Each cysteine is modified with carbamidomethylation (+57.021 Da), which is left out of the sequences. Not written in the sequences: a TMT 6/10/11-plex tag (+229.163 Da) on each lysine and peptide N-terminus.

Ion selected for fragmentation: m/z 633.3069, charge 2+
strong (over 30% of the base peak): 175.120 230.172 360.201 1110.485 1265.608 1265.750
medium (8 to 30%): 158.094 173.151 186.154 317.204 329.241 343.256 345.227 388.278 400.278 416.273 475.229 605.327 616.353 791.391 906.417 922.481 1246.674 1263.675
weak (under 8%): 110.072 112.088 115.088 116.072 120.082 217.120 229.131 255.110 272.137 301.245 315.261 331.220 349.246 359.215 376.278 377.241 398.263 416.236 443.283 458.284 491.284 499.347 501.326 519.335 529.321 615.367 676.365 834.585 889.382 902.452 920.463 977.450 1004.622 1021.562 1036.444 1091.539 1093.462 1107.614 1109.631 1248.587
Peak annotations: 112.088 [imm R-17]; 120.082 [imm F]; 158.094 [y1-17]; 175.120 [y1]; 230.172 [cleaved tag]; 272.137 [y2-17]; 349.246 [a1]; 360.201 [y3]; 377.241 [b1]; 475.229 [y4]; 491.284 [b2]; 605.327 [b3]; 676.365 [b4]; 791.391 [b5]; 889.382 [y8]; 906.417 [b6]; 977.450 [b7]; 1265.608 [precursor]
Sequence: FNNADDANR [very high]
Mods: only the fixed ones
Molecular formula: C49[13C]4H81N16[15N]O19
Calculated mass: 1264.5999 Da
Bond coverage: 8 of 8
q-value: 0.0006
Neutral mass: 1264.599 Da

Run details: The sample was taken from Cupriavidus necator H16. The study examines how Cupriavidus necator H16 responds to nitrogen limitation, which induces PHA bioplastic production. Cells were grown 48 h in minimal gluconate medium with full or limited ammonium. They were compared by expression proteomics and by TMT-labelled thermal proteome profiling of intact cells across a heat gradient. Sample conditions: strain: H16; material: cells. The proteins were cleaved with trypsin. MS used: Q Exactive. Peaks come from MaxQuant's processed lists, in which most multiply charged fragments are given as 1+.